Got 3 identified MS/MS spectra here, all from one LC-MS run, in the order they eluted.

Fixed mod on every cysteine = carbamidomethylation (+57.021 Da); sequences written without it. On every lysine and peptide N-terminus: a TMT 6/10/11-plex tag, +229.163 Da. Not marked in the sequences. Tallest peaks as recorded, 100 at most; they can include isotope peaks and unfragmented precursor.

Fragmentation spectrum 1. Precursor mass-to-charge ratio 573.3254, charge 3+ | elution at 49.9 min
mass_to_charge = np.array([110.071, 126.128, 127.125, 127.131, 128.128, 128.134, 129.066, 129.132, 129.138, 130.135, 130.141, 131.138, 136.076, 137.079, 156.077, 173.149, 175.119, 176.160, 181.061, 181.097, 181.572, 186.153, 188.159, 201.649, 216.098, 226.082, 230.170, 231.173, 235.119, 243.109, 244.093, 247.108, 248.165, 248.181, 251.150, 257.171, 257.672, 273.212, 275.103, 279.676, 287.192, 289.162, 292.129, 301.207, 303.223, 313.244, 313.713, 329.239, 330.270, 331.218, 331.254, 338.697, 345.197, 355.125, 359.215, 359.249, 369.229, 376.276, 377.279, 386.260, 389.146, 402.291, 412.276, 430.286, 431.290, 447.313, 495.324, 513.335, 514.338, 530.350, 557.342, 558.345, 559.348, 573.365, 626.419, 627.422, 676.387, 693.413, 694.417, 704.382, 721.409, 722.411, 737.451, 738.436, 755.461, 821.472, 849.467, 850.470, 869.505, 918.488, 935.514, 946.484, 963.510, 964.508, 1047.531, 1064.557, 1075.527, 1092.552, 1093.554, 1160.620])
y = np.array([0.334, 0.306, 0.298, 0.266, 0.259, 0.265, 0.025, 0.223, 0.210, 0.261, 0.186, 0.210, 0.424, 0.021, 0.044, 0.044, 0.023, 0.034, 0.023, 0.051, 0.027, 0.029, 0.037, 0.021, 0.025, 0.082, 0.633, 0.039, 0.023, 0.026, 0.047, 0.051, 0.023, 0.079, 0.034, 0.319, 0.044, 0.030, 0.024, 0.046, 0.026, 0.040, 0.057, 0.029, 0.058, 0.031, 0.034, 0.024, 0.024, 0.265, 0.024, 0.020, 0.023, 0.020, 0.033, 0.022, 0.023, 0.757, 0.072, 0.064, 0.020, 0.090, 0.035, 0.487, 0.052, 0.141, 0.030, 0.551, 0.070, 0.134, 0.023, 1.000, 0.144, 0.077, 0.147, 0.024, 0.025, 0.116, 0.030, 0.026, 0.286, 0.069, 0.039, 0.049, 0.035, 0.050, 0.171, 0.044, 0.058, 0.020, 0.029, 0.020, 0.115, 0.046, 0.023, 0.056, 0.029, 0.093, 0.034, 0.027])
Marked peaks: 376.276 [y1 +K], 513.335 [y2 +H], 257.171 [y2++], 626.419 [y3 +L], 313.713 [y3++], 755.461 [y4 +E], 869.505 [y5 +N], 1160.620 [y7 +YQ], 331.218 [b1 +T], 430.286 [b2 +V], 558.345 [b3 +Q], 721.409 [b4 +Y], 849.467 [b5 +Q], 963.510 [b6 +N], 1092.552 [b7 +E], 359.249 [y1-NH3], 495.324 [y2-H2O], 737.451 [y4-H2O], 738.436 [y4-NH3], 369.229 [y4-H2O++], 412.276 [b2-H2O], 704.382 [b4-NH3], 946.484 [b6-NH3], 1075.527 [b7-NH3], 303.223 [a1], 402.291 [a2], 530.350 [a3], 693.413 [a4], 821.472 [a5], 935.514 [a6], 1064.557 [a7], 216.098 [internal NE-CO], 226.082 [internal NE-H2O], 243.109 [internal QN], 244.093 [internal NE], 251.150 [internal LH], 292.129 [internal QY], 110.071 [imm. H], 136.076 [imm. Y], 230.170 [cleaved tag], 126.128 [reporter], 127.125 [reporter], 127.131 [reporter], 128.128 [reporter], 128.134 [reporter], 129.132 [reporter], 129.138 [reporter], 130.135 [reporter], 130.141 [reporter], 131.138 [reporter], 137.079 [imm. Y isotope], 231.173 [cleaved tag isotope], 257.672 [y2++ isotope], 377.279 [y1 isotope], 431.290 [b2 isotope], 514.338 [y2 isotope], 559.348 [b3 isotope], 627.422 [y3 isotope], 694.417 [a4 isotope], 722.411 [b4 isotope], 850.470 [b5 isotope], 964.508 [b6 isotope], 1093.554 [b7 isotope]
Likeliest peptide: TVQYQNELHK
Probability correct: 99%
Calculated mass: 1716.9565 Da
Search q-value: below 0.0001
Species: Mus musculus

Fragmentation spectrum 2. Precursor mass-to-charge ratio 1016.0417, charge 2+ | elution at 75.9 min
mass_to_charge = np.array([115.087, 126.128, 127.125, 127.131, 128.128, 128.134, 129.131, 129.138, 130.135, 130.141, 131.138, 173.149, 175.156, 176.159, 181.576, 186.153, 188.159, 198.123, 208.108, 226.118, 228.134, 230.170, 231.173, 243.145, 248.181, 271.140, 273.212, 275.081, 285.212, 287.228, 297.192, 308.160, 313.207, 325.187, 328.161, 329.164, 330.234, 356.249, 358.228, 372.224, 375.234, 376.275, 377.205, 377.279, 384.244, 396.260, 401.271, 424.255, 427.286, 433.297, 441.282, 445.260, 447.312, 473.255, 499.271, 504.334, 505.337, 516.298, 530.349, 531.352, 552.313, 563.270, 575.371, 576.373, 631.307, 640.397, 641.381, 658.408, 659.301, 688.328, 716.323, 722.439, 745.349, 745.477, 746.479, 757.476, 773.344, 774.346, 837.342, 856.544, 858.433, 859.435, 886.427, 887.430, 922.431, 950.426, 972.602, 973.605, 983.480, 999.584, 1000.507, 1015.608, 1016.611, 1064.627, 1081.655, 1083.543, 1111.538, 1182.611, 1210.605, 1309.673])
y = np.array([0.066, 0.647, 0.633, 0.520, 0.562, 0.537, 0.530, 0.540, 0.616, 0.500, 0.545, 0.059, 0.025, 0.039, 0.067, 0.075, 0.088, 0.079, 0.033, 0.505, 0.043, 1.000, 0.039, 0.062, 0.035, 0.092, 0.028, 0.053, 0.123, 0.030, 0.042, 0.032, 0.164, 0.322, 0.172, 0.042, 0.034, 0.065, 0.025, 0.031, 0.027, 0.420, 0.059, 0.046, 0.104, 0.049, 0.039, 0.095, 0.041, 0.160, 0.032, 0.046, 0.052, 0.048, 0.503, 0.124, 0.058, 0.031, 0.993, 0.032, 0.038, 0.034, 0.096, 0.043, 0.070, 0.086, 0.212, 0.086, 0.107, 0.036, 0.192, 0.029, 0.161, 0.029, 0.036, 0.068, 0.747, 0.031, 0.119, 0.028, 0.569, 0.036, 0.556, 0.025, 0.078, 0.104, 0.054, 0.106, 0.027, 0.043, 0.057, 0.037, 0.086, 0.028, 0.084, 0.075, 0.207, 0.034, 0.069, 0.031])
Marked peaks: 376.275 [y1 +K], 433.297 [y2 +G], 530.349 [y3 +P], 658.408 [y4 +Q], 757.476 [y5 +V], 856.544 [y6 +V], 1081.655 [y8 +PQ], 377.205 [b1 +M[Oxidation]], 563.270 [b3 +AD], 837.342 [b6 +CGG], 950.426 [b7 +L], 640.397 [y4-H2O], 641.381 [y4-NH3], 1064.627 [y8-NH3], 384.244 [b2-CH4SO], 499.271 [b3-CH4SO], 659.301 [b4-CH4SO], 716.323 [b5-CH4SO], 773.344 [b6-CH4SO], 886.427 [b7-CH4SO], 983.480 [b8-CH4SO], 1111.538 [b9-CH4SO], 1210.605 [b10-CH4SO], 1309.673 [b11-CH4SO], 922.431 [a7], 228.134 [internal GGL], 275.081 [internal CGG], 325.187 [internal PQV], 424.255 [internal PQVV], 552.313 [internal PQVVQ], 230.170 [cleaved tag], 126.128 [reporter], 127.125 [reporter], 127.131 [reporter], 128.128 [reporter], 128.134 [reporter], 129.131 [reporter], 129.138 [reporter], 130.135 [reporter], 130.141 [reporter], 131.138 [reporter], 231.173 [cleaved tag isotope], 377.279 [y1 isotope], 531.352 [y3 isotope], 774.346 [b6-CH4SO isotope], 887.430 [b7-CH4SO isotope]
Likeliest peptide: M[Oxidation]ADCGGLPQVVQPGK
Probability correct: 99%
Calculated mass: 2030.0695 Da
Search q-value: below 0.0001
Species: Mus musculus

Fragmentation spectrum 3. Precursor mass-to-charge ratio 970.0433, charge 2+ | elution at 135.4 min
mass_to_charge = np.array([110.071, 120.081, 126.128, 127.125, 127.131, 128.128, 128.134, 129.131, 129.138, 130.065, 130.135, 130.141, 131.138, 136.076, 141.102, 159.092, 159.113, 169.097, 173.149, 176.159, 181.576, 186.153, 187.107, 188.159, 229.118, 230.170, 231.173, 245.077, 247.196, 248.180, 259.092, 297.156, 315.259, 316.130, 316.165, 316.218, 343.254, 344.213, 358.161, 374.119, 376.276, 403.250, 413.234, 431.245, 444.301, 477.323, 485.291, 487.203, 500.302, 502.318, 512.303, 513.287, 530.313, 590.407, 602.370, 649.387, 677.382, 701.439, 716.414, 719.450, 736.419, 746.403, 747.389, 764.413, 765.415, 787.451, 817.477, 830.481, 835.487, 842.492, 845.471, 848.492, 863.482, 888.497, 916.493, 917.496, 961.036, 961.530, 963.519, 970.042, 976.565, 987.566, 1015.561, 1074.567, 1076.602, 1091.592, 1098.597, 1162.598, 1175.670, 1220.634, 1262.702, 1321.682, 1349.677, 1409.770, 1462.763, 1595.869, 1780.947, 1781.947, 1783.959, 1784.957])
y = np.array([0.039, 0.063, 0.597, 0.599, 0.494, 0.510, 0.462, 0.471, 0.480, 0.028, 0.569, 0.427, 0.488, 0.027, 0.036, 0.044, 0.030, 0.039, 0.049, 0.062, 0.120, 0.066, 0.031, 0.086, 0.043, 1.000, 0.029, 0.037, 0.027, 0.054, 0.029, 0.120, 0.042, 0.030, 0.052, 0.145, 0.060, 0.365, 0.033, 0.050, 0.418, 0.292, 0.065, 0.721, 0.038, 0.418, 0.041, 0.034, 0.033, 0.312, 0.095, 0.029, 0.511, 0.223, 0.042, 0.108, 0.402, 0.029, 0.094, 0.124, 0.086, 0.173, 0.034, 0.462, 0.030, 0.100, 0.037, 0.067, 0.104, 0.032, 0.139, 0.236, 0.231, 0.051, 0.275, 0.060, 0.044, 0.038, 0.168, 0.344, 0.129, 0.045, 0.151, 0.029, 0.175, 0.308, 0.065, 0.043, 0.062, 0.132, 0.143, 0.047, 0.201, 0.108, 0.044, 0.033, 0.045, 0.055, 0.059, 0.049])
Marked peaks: 376.276 [y1 +K], 477.323 [y2 +T], 590.407 [y3 +I], 719.450 [y4 +E], 848.492 [y5 +E], 963.519 [y6 +D], 1076.602 [y7 +L], 1175.670 [y8 +V], 1262.702 [y9 +S], 1409.770 [y10 +F], 1595.869 [y12 +SV], 344.213 [b1 +N], 431.245 [b2 +S], 530.313 [b3 +V], 677.382 [b4 +F], 764.413 [b5 +S], 863.482 [b6 +V], 976.565 [b7 +L], 1091.592 [b8 +D], 1220.634 [b9 +E], 1349.677 [b10 +E], 1462.763 [b11 +I], 701.439 [y4-H2O], 830.481 [y5-H2O], 413.234 [b2-H2O], 512.303 [b3-H2O], 513.287 [b3-NH3], 746.403 [b5-H2O], 747.389 [b5-NH3], 845.471 [b6-H2O], 1074.567 [b8-NH3], 316.218 [a1], 403.250 [a2], 502.318 [a3], 649.387 [a4], 736.419 [a5], 835.487 [a6], 1321.682 [a10], 961.036 [precursor-H2O++], 970.042 [precursor++], 159.113 [internal SV-CO], 169.097 [internal SV-H2O], 187.107 [internal SV], 229.118 [internal LD], 245.077 [internal DE], 259.092 [internal EE], 358.161 [internal LDE], 374.119 [internal DEE], 487.203 [internal LDEE], 120.081 [imm. F], 230.170 [cleaved tag], 126.128 [reporter], 127.125 [reporter], 127.131 [reporter], 128.128 [reporter], 128.134 [reporter], 129.131 [reporter], 129.138 [reporter], 130.135 [reporter], 130.141 [reporter], 131.138 [reporter], 231.173 [cleaved tag isotope], 765.415 [b5 isotope], 961.530 [precursor-H2O++ isotope]
Likeliest peptide: NSVFSVLDEEITK
Probability correct: 99%
Calculated mass: 1938.0716 Da
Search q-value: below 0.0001
Species: Mus musculus

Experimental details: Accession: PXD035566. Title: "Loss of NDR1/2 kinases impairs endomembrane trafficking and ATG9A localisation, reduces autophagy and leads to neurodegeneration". The biological source of the sample is Mus musculus. The study asks how loss of the kinases NDR1 and NDR2 in neurons affects brain proteostasis, endocytosis and autophagy. Hippocampi from five neuron-specific Ndr1/2 double knockout mice and five control littermates at postnatal day 20 were TMT 10-plex labelled and analysed for total proteome and phosphoproteome. Only two runs are deposited: one high-pH fraction of the total proteome acquired with two fragmentation methods. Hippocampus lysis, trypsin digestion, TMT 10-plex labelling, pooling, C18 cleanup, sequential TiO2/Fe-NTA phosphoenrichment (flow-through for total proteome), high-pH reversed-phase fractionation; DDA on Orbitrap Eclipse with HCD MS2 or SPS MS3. Sample conditions: strain: C57BL/6J background; material: hippocampus; time: postnatal day 20; extract: total proteome (phospho-enrichment flow-through), high-pH reversed-phase fraction; tmt mix: 5 control and 5 Ndr1/2 double knockout hippocampi; fraction: high-pH fraction 4. For digestion, trypsin was used. MS instrument: Orbitrap Eclipse | fragmentation: HCD.